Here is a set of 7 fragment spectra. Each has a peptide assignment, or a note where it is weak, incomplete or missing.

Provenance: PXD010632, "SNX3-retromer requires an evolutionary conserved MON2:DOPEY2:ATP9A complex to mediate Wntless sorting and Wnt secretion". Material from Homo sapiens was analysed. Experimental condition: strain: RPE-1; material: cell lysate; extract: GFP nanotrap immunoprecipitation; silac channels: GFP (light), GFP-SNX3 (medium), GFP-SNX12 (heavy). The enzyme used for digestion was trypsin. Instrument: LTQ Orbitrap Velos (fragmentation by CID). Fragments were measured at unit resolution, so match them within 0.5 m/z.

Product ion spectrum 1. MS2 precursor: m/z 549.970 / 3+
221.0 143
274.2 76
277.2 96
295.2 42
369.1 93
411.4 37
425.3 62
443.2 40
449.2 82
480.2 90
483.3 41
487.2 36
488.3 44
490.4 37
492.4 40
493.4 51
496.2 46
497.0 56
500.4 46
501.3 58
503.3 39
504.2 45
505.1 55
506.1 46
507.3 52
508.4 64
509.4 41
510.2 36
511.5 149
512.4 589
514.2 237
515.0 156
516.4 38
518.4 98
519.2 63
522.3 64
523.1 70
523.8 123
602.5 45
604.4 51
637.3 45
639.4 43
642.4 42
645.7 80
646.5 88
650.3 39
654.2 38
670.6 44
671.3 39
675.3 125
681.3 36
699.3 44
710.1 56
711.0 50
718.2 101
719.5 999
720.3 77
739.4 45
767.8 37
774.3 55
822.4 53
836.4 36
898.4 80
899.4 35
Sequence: no confident match

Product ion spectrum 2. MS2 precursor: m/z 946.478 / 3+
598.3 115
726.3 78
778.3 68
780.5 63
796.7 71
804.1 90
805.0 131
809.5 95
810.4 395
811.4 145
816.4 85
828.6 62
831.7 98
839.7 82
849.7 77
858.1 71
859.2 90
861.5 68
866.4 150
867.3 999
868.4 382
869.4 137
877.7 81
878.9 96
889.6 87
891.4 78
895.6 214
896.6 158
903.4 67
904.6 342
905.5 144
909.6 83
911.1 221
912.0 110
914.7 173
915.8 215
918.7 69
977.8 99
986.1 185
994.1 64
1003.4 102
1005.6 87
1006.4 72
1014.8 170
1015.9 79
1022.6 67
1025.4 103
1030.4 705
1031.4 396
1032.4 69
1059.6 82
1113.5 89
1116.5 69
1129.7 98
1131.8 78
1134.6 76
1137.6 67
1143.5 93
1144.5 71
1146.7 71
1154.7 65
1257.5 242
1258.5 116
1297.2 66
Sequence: EK[+8.0142]ITAQSIEELC[+57.0215]AVNLYGPDAQVDR[+10.0083]
P(correct): 90%
Mods: a heavy SILAC label on K2, carbamidomethylation on C12 and a heavy SILAC label on R25; Monoisotopic mass: 2836.4032 Da; Protein match: DNA-dependent protein kinase catalytic subunit (PRKDC, P78527); Stretches of unproven order: E1-E10, L11-V14, P19-D20, A21-R25
Marked peaks:
598.3 115 y5
726.3 78 unassigned
778.3 68 unassigned
780.5 63 unassigned
796.7 71 unassigned
804.1 90 unassigned
805.0 131 unassigned
809.5 95 unassigned
810.4 395 y7
811.4 145 y7 isotope
816.4 85 unassigned
828.6 62 unassigned
831.7 98 unassigned
839.7 82 unassigned
849.7 77 unassigned
858.1 71 unassigned
859.2 90 unassigned
861.5 68 b8-H2O
866.4 150 unassigned
867.3 999 y8
868.4 382 y8 isotope
869.4 137 unassigned
877.7 81 unassigned
878.9 96 unassigned
889.6 87 unassigned
891.4 78 unassigned
895.6 214 b16-H2O++
896.6 158 unassigned
903.4 67 unassigned
904.6 342 b16++
905.5 144 unassigned
909.6 83 unassigned
911.1 221 unassigned
912.0 110 unassigned
914.7 173 unassigned
915.8 215 unassigned
918.7 69 unassigned
977.8 99 unassigned
986.1 185 b17++
994.1 64 unassigned
1003.4 102 unassigned
1005.6 87 b18-H2O++
1006.4 72 unassigned
1014.8 170 unassigned
1015.9 79 unassigned
1022.6 67 unassigned
1025.4 103 unassigned
1030.4 705 y9
1031.4 396 y9 isotope
1032.4 69 unassigned
1059.6 82 unassigned
1113.5 89 unassigned
1116.5 69 unassigned
1129.7 98 unassigned
1131.8 78 unassigned
1134.6 76 unassigned
1137.6 67 b10
1143.5 93 y10
1144.5 71 y10 isotope
1146.7 71 unassigned
1154.7 65 unassigned
1257.5 242 y11
1258.5 116 y11 isotope
1297.2 66 unassigned

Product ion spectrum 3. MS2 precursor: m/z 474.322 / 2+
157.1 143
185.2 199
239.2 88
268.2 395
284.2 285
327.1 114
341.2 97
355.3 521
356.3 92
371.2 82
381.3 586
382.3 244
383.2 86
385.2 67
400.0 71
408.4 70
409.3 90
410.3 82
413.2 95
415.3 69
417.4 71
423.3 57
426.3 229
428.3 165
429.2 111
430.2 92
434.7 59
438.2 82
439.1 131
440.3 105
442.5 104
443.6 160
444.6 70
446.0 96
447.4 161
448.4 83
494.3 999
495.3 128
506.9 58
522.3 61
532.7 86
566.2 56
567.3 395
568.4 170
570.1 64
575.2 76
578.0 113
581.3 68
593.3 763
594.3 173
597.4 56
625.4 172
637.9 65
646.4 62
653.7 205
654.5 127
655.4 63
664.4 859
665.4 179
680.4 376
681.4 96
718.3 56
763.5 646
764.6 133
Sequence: ALVAVLLSR[+6.0201]
P(correct): 99%
Mods: a heavy SILAC label on R9; Monoisotopic mass: 946.6271 Da; Protein match: Stalled ribosome sensor GCN1 (GCN1, Q92616); Stretches of unproven order: A1-L2, S8-R9
Marked peaks:
157.1 143 a2
185.2 199 b2
239.2 88 unassigned
268.2 395 y2
284.2 285 b3
327.1 114 unassigned
341.2 97 unassigned
355.3 521 b4
356.3 92 b4 isotope
371.2 82 unassigned
381.3 586 y3
382.3 244 unassigned
383.2 86 unassigned
385.2 67 unassigned
400.0 71 unassigned
408.4 70 unassigned
409.3 90 unassigned
410.3 82 unassigned
413.2 95 unassigned
415.3 69 unassigned
417.4 71 unassigned
423.3 57 unassigned
426.3 229 unassigned
428.3 165 unassigned
429.2 111 unassigned
430.2 92 unassigned
434.7 59 unassigned
438.2 82 unassigned
439.1 131 unassigned
440.3 105 unassigned
442.5 104 unassigned
443.6 160 unassigned
444.6 70 unassigned
446.0 96 unassigned
447.4 161 unassigned
448.4 83 unassigned
494.3 999 y4
495.3 128 y4 isotope
506.9 58 unassigned
522.3 61 unassigned
532.7 86 unassigned
566.2 56 unassigned
567.3 395 b6
568.4 170 b6 isotope
570.1 64 unassigned
575.2 76 unassigned
578.0 113 unassigned
581.3 68 unassigned
593.3 763 y5
594.3 173 y5 isotope
597.4 56 unassigned
625.4 172 unassigned
637.9 65 unassigned
646.4 62 y6-H2O
653.7 205 unassigned
654.5 127 unassigned
655.4 63 unassigned
664.4 859 y6
665.4 179 y6 isotope
680.4 376 b7
681.4 96 b7 isotope
718.3 56 unassigned
763.5 646 y7
764.6 133 y7 isotope

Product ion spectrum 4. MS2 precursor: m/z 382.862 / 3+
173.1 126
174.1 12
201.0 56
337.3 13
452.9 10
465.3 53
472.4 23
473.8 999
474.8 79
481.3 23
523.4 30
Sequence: TVWQYHFR[+10.0083]
P(correct): 65%
Other possibilities: something unlisted (confidence 35%)
Marked peaks:
173.1 126 a2
174.1 12 unassigned
201.0 56 b2
337.3 13 unassigned
452.9 10 unassigned
465.3 53 unassigned
472.4 23 unassigned
473.8 999 y6++
474.8 79 unassigned
481.3 23 unassigned
523.4 30 y7++

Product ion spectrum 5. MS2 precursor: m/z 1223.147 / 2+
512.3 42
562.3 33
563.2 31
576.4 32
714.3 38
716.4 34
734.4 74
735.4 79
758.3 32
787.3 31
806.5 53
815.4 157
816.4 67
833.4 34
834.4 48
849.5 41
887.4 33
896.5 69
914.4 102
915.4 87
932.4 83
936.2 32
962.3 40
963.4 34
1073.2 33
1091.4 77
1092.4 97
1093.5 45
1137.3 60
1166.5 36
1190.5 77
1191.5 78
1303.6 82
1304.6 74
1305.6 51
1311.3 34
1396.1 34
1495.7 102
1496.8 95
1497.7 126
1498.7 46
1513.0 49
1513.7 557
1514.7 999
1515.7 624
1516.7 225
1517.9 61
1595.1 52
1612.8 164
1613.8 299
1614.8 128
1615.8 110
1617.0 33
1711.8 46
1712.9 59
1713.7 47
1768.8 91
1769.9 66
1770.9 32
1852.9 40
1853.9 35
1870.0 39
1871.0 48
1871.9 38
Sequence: GEELFTGVVPILVELDGDVNGHK[+8.0142]
P(correct): 99%
Mods: a heavy SILAC label on K23; Monoisotopic mass: 2444.2679 Da; Protein match: Green fluorescent protein (GFP, P42212); Stretches of unproven order: G1-F5, T6-V8, P10-I11, L15-D18, V19-K23
Marked peaks:
512.3 42 unassigned
562.3 33 y5
563.2 31 unassigned
576.4 32 unassigned
714.3 38 unassigned
716.4 34 unassigned
734.4 74 unassigned
735.4 79 unassigned
758.3 32 unassigned
787.3 31 unassigned
806.5 53 unassigned
815.4 157 b8-H2O
816.4 67 b8-H2O isotope
833.4 34 b8
834.4 48 unassigned
849.5 41 unassigned
887.4 33 unassigned
896.5 69 unassigned
914.4 102 b9-H2O
915.4 87 unassigned
932.4 83 b9
936.2 32 unassigned
962.3 40 y9
963.4 34 unassigned
1073.2 33 unassigned
1091.4 77 y10
1092.4 97 unassigned
1093.5 45 unassigned
1137.3 60 unassigned
1166.5 36 unassigned
1190.5 77 y11
1191.5 78 unassigned
1303.6 82 y12
1304.6 74 y12 isotope
1305.6 51 unassigned
1311.3 34 unassigned
1396.1 34 unassigned
1495.7 102 y14-H2O
1496.8 95 y14-H2O isotope
1497.7 126 unassigned
1498.7 46 unassigned
1513.0 49 unassigned
1513.7 557 y14
1514.7 999 unassigned
1515.7 624 unassigned
1516.7 225 unassigned
1517.9 61 unassigned
1595.1 52 unassigned
1612.8 164 y15
1613.8 299 unassigned
1614.8 128 unassigned
1615.8 110 unassigned
1617.0 33 unassigned
1711.8 46 unassigned
1712.9 59 unassigned
1713.7 47 unassigned
1768.8 91 b17 or y17
1769.9 66 unassigned
1770.9 32 unassigned
1852.9 40 y18-NH3
1853.9 35 y18-NH3 isotope
1870.0 39 y18
1871.0 48 y18 isotope
1871.9 38 unassigned

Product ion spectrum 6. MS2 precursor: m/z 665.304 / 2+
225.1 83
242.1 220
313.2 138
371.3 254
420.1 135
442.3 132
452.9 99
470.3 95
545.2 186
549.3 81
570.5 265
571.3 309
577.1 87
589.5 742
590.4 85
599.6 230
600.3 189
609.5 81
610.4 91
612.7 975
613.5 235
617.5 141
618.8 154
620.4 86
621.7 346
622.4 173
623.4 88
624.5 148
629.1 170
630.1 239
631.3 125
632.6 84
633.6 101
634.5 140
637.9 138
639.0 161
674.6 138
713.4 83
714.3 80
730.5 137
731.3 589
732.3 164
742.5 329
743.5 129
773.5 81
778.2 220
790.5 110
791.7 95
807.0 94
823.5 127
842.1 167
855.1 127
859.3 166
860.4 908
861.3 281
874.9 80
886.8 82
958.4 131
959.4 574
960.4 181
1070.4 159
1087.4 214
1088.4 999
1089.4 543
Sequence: LQEVEC[+57.0215]EEQR[+10.0083]
P(correct): 99%
Mods: carbamidomethylation on C6 and a heavy SILAC label on R10; Monoisotopic mass: 1328.5906 Da; Protein match: Sorting nexin-1 (SNX1, Q13596); Stretches of unproven order: L1-Q2, Q9-R10
Marked peaks:
225.1 83 b2-NH3
242.1 220 b2
313.2 138 y2
371.3 254 b3
420.1 135 unassigned
442.3 132 y3
452.9 99 unassigned
470.3 95 b4
545.2 186 unassigned
549.3 81 unassigned
570.5 265 unassigned
571.3 309 y4
577.1 87 unassigned
589.5 742 unassigned
590.4 85 unassigned
599.6 230 unassigned
600.3 189 unassigned
609.5 81 unassigned
610.4 91 unassigned
612.7 975 unassigned
613.5 235 unassigned
617.5 141 unassigned
618.8 154 unassigned
620.4 86 unassigned
621.7 346 unassigned
622.4 173 unassigned
623.4 88 unassigned
624.5 148 unassigned
629.1 170 unassigned
630.1 239 unassigned
631.3 125 unassigned
632.6 84 unassigned
633.6 101 unassigned
634.5 140 unassigned
637.9 138 unassigned
639.0 161 unassigned
674.6 138 unassigned
713.4 83 unassigned
714.3 80 unassigned
730.5 137 unassigned
731.3 589 y5
732.3 164 y5 isotope
742.5 329 unassigned
743.5 129 unassigned
773.5 81 unassigned
778.2 220 unassigned
790.5 110 unassigned
791.7 95 unassigned
807.0 94 unassigned
823.5 127 unassigned
842.1 167 unassigned
855.1 127 unassigned
859.3 166 unassigned
860.4 908 y6
861.3 281 y6 isotope
874.9 80 unassigned
886.8 82 unassigned
958.4 131 unassigned
959.4 574 y7
960.4 181 y7 isotope
1070.4 159 unassigned
1087.4 214 unassigned
1088.4 999 y8
1089.4 543 y8 isotope

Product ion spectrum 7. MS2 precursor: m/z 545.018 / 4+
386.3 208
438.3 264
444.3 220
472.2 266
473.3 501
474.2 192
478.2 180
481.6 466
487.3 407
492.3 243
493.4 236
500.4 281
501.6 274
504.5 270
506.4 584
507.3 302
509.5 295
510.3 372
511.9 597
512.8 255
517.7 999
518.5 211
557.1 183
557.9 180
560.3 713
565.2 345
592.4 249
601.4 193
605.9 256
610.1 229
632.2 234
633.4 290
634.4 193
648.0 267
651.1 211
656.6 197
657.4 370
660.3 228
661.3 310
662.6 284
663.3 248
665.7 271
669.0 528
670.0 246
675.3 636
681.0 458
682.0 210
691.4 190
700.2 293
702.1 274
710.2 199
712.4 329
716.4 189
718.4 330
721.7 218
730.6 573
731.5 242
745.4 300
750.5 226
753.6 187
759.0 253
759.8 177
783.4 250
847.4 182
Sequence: K[+8.0142]PLTTSGFHHSEEGTSSSGSK[+8.0142]
P(correct): 99%
Mods: a heavy SILAC label on K1 and a heavy SILAC label on K21; Monoisotopic mass: 2176.0367 Da; Protein match: Centrosomal protein of 170 kDa (CEP170, Q5SW79); Stretches of unproven order: K1-E12, S18-K21
Marked peaks:
386.3 208 y4
438.3 264 unassigned
444.3 220 unassigned
472.2 266 unassigned
473.3 501 y5
474.2 192 y5 isotope
478.2 180 unassigned
481.6 466 unassigned
487.3 407 unassigned
492.3 243 unassigned
493.4 236 unassigned
500.4 281 unassigned
501.6 274 unassigned
504.5 270 unassigned
506.4 584 b14+++
507.3 302 unassigned
509.5 295 unassigned
510.3 372 unassigned
511.9 597 unassigned
512.8 255 unassigned
517.7 999 unassigned
518.5 211 unassigned
557.1 183 unassigned
557.9 180 unassigned
560.3 713 y6
565.2 345 unassigned
592.4 249 unassigned
601.4 193 unassigned
605.9 256 unassigned
610.1 229 unassigned
632.2 234 unassigned
633.4 290 unassigned
634.4 193 unassigned
648.0 267 unassigned
651.1 211 unassigned
656.6 197 unassigned
657.4 370 unassigned
660.3 228 unassigned
661.3 310 y7
662.6 284 unassigned
663.3 248 unassigned
665.7 271 unassigned
669.0 528 unassigned
670.0 246 unassigned
675.3 636 unassigned
681.0 458 unassigned
682.0 210 unassigned
691.4 190 unassigned
700.2 293 unassigned
702.1 274 unassigned
710.2 199 unassigned
712.4 329 unassigned
716.4 189 unassigned
718.4 330 y8
721.7 218 unassigned
730.6 573 b13++
731.5 242 unassigned
745.4 300 unassigned
750.5 226 unassigned
753.6 187 unassigned
759.0 253 b14++
759.8 177 unassigned
783.4 250 unassigned
847.4 182 y9